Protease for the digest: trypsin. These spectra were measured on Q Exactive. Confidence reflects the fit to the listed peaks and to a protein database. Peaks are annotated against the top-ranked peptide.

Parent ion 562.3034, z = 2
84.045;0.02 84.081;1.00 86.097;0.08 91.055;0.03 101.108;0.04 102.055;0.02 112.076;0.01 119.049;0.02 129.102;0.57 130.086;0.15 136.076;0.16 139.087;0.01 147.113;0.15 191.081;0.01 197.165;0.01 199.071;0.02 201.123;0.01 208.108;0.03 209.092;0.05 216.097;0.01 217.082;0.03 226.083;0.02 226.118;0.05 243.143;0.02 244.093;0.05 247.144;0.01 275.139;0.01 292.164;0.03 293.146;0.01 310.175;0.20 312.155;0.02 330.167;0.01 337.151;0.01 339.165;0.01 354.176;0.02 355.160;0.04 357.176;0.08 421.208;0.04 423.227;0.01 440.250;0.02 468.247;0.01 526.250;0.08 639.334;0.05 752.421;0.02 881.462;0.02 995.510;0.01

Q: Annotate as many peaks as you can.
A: 147.113 is y1, 310.175 is y2, 526.250 is y4, 639.334 is y5, 752.421 is y6, 881.462 is y7, 995.510 is y8, 243.143 is b2, 129.102 is y1-H2O, 130.086 is y1-NH3, 292.164 is y2-H2O, 293.146 is y2-NH3, 421.208 is y3-H2O, 226.118 is b2-NH3, 354.176 is b3-H2O, 355.160 is b3-NH3, 468.247 is b4-NH3, 101.108 is a1, 312.155 is int(ISE-H2O), 330.167 is int(ISE), 339.165 is int(NEI-H2O), 357.176 is int(NEI), 84.045 is Imm-E-H2O, 84.081 is Imm-K-NH3, 86.097 is Imm-L/I, 102.055 is Imm-E, 136.076 is Imm-Y

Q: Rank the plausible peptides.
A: KNEIISEYK
Match probability: 99%

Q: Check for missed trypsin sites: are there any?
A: The sequence shows 1: after K1.

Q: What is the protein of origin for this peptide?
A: Small ribosomal subunit protein uS15 (rpsO, A0A0B6ATB6), residues 8 to 16.

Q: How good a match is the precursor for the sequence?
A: Error in ppm: +0.1 (calculated m/z 562.3033).